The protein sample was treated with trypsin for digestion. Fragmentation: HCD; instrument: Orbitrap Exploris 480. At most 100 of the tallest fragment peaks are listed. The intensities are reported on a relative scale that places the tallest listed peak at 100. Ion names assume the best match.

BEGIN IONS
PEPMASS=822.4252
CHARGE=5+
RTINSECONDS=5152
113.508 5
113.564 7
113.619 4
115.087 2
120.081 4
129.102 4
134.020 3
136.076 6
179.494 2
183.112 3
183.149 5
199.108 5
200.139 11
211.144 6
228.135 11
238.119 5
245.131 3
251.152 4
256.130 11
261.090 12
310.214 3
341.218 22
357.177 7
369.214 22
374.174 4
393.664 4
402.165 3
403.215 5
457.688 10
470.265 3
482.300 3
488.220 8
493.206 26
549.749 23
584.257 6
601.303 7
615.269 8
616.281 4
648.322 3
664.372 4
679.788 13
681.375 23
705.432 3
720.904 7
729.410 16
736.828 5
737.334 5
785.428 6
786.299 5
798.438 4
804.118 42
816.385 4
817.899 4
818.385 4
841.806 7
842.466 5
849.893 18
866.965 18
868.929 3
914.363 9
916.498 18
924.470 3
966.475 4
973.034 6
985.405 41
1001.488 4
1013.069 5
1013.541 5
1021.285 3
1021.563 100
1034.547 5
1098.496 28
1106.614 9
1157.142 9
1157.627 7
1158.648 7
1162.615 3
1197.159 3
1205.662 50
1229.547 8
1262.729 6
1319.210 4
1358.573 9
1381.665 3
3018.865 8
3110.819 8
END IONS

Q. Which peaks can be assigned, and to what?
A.
403.215: y3 +PMR
729.410: y6 +PTK
664.372: y11 2+
720.904: y12 2+ +L
785.428: y13 2+ +E
866.965: y14 2+ +Y
916.498: y15 2+ +V
973.034: y16 2+ +I
1021.563: y17 2+ +P
681.375: y17 3+
1106.614: y19 2+ +GI
1157.142: y20 2+ +T
1205.662: y21 2+ +P
804.118: y21 3+
841.806: y22 3+ +L
1319.210: y23 2+ +N
251.152: b2 +HL
584.257: b5 +EGM[Oxidation]
786.299: b7 +SD
393.664: b7 2+
914.363: b8 +Q
457.688: b8 2+
985.405: b9 +A
493.206: b9 2+
1098.496: b10 +I
549.749: b10 2+
1229.547: b11 +M
615.269: b11 2+
1358.573: b12 +E
679.788: b12 2+
849.893: b15 2+ +LNL
1197.159: y21-NH3 2+
183.149: internal LP-CO
199.108: internal PT
200.139: internal LN-CO
211.144: internal LP
228.135: internal LN
238.119: internal PTG-H2O
245.131: internal IM
256.130: internal PTG
261.090: internal ME
310.214: internal PIV
341.218: internal LNL
357.177: internal ELN
369.214: internal LPTG
374.174: internal IME
402.165: internal SDQA
470.265: internal ELNL
488.220: internal MELN
136.076: imm Y

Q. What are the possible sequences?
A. HLEGM[Oxidation]SDQAIMELNLPTGIPIVYELDQNLKPTKPMR 99%

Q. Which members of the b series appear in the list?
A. b2, b5, b7, b8, b9, b10, b11, b12 and b15.